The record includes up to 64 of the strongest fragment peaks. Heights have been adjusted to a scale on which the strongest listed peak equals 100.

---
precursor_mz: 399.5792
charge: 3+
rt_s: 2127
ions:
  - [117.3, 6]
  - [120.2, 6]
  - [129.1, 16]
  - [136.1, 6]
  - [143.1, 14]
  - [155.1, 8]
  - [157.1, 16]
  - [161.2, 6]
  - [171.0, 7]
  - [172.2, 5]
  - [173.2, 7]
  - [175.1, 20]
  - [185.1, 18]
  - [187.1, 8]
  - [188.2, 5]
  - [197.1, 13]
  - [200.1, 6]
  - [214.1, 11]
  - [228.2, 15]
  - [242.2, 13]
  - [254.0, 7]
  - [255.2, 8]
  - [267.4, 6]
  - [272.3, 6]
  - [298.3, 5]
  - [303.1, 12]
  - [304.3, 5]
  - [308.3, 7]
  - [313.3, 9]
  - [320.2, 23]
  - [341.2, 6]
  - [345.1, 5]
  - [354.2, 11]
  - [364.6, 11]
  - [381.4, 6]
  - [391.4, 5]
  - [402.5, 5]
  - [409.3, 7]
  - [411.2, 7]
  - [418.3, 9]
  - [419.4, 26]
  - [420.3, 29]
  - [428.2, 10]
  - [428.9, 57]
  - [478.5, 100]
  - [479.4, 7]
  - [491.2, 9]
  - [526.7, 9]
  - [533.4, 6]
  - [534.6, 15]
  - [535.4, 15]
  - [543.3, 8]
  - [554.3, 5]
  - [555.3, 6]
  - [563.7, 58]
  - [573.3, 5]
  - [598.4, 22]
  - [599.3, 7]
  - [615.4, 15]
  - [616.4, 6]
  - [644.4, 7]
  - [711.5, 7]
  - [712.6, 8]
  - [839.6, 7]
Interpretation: AGLVQIAVNRR, probability 99%
Modified residues: none
Monoisotopic mass: 1195.7149 Da
Precursor error: +0.7 ppm
Bonds covered: 7 of 10
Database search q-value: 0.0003
Residues the ladder does not order: A7-R10
Assigned peaks:
y1 175.1
y5 615.4
y5++ 308.3
y6++ 364.6
y7++ 428.9
y8++ 478.5
y10++ 563.7
b2 129.1
b3 242.2
b4 341.2
y1-H2O 157.1
y3-NH3 428.2
y5-NH3 598.4
a3 214.1
y2-H2O or a4 313.3
y5-NH3 13C 599.3
y5 13C 616.4

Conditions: Sample: Methylorubrum extorquens PA1. Conditions of this sample: strain: PA1; material: bacterial cells. For digestion, trypsin was used. Measured on Orbitrap Fusion (HCD). Expect fragment mass errors of up to 0.5 m/z.